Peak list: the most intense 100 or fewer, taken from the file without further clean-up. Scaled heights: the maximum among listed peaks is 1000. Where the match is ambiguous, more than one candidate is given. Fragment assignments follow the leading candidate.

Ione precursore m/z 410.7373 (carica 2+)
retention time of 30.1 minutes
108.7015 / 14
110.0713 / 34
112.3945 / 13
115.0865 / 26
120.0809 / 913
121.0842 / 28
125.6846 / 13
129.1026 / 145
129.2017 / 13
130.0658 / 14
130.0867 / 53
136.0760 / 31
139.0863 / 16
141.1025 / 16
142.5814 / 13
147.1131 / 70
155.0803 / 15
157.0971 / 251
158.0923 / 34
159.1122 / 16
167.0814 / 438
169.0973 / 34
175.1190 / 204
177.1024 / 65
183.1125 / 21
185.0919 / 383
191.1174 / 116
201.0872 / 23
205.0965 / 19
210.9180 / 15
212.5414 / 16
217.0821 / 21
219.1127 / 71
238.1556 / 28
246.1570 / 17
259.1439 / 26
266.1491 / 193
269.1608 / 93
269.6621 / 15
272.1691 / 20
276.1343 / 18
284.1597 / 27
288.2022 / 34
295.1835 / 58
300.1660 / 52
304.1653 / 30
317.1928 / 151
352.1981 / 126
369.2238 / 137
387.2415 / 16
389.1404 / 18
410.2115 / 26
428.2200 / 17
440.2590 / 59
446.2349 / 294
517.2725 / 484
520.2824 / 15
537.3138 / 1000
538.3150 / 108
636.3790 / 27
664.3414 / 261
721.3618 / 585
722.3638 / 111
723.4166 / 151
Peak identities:
y(1) +R 175.1190
y(2) +P 272.1691
y(3) +P 369.2238
y(4) +A 440.2590
y(5) +P 537.3138
y(5)^2+ 269.1608
y(6) +V 636.3790
y(7) +S 723.4166
b(2) +PS 185.0919
b(3) +V 284.1597
y(1)-17 158.0923
y(3)-17 352.1981
y(5)-17 520.2824
b(2)-18 167.0814
b(3)-18 266.1491
a(2) 157.0971
internal-PA-28 141.1025
internal-PA 169.0973
y(5)^2+ isotope 269.6621
y(5) isotope 538.3150
Sequence: PSVPAPPR
Confidence: secure
Modifications: none | Molecular formula: C37H61N11O10 | Precursor error: -0.3 ppm | Explained intensity: 45% | Bonds covered: 7 of 7 | Source protein: Myoferlin (MYOF, Q9NZM1) | Taxon: Homo sapiens | Observed mass: 819.460 Da | Order taken from the database: none

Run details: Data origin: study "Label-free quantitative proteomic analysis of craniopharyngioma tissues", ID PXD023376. Material from Homo sapiens was analysed. Sample details: material: tumor tissue; clinical group: papillary craniopharyngioma. Proteins were cut into peptides with trypsin. The spectra come from Q Exactive Plus, and fragmentation was by HCD.